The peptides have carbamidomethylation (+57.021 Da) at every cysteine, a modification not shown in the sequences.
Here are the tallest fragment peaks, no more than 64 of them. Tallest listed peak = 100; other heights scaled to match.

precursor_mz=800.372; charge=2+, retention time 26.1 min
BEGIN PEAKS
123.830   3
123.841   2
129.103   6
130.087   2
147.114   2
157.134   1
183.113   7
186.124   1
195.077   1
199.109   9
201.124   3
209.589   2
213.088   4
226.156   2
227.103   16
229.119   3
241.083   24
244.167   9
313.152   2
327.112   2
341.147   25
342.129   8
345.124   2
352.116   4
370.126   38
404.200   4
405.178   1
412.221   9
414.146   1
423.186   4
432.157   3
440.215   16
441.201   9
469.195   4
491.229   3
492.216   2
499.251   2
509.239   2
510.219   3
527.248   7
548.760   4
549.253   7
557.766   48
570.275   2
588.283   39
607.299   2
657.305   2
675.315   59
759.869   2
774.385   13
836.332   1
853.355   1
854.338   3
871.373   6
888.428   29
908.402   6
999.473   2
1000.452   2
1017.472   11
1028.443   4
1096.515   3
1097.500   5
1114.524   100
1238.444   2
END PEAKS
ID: QEEVPENVSPSCPK
Confidence: 99%
Elemental formula: C66H106N18O26S | Share of listed intensity explained: 86% | Backbone bonds with an ion: 11 of 13 | Source protein: Apolipoprotein B-100 (APOB, A0A8M1F8I6) | Precursor neutral mass: 1598.729 Da | Order not fixed by the main ion series: Q1-E3
Ions assigned:
129.103	y1-H2O
130.087	y1-NH3
147.114	y1
199.109	PE-CO internal
201.124	EV-CO internal
226.156	y2-H2O
227.103	PE internal
229.119	EV internal
241.083	b2-NH3
244.167	y2
327.112	PSC-H2O internal
341.147	PEN internal
345.124	PSC internal
370.126	b3-NH3
404.200	y3
432.157	SPSC internal
440.215	VPEN internal
469.195	b4-NH3
491.229	y4
509.239	y9 2+
527.248	PENVS internal
548.760	y10-H2O 2+
549.253	y10-NH3 2+
557.766	y10 2+
570.275	y5-H2O
588.283	y5
607.299	y11 2+
657.305	y6-H2O
675.315	y6
774.385	y7
888.428	y8
908.402	b8-NH3
1000.452	y9-NH3
1017.472	y9
1096.515	y10-H2O
1097.500	y10-NH3
1114.524	y10

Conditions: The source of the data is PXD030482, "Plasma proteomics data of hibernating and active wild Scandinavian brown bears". The sample analysed here came from Ursus arctos arctos. Experimental condition: material: blood plasma (EDTA); extract: 50K MWCO filter permeate. For digestion, trypsin was used. Fragmentation by HCD; spectra measured on Q Exactive HF.